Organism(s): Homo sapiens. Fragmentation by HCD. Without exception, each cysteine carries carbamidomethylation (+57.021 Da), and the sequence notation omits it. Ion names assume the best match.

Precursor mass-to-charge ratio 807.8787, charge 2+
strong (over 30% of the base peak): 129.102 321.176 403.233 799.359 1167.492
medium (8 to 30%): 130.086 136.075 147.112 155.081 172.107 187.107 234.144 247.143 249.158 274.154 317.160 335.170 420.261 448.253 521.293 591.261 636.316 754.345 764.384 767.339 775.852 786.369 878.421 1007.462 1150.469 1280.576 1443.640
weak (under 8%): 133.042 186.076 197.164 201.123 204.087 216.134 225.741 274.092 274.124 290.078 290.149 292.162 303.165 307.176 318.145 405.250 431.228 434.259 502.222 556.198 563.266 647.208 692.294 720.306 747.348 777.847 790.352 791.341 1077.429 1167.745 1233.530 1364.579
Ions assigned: 147.112 = y1 | 234.144 = y2 | 321.176 = y3 | 434.259 = y4 | 521.293 = y5 | 636.316 = y6 | 764.384 = y7 | 878.421 = y8 | 1007.462 = y9 | 1167.492 = y10 | 1280.576 = y11 | 1443.640 = y12 | 172.107 = b1 | 335.170 = b2 | 448.253 = b3 | 129.102 = y1-H2O | 130.086 = y1-NH3 | 216.134 = y2-H2O | 303.165 = y3-H2O | 747.348 = y7-NH3 | 1150.469 = y10-NH3 | 317.160 = b2-H2O | 318.145 = b2-NH3 | 431.228 = b3-NH3 | 591.261 = b4-NH3 | 720.306 = b5-NH3 | 1077.429 = b8-NH3 | 1364.579 = b11-NH3 | 307.176 = a2 | 420.261 = a3 | 799.359 = precursor-NH3++ | 201.123 = int. SI | 290.078 = int. CE | 133.042 = C(cam) immonium | 136.075 = Y immonium
Proposed sequence: (carb)-KYICENQDSISSK - high
Calculated mass: 1613.7355 Da; Explained intensity: 70%; Protein: Albumin (ALB, P02768); Residues: 286-298; Order not shown by the fragments: none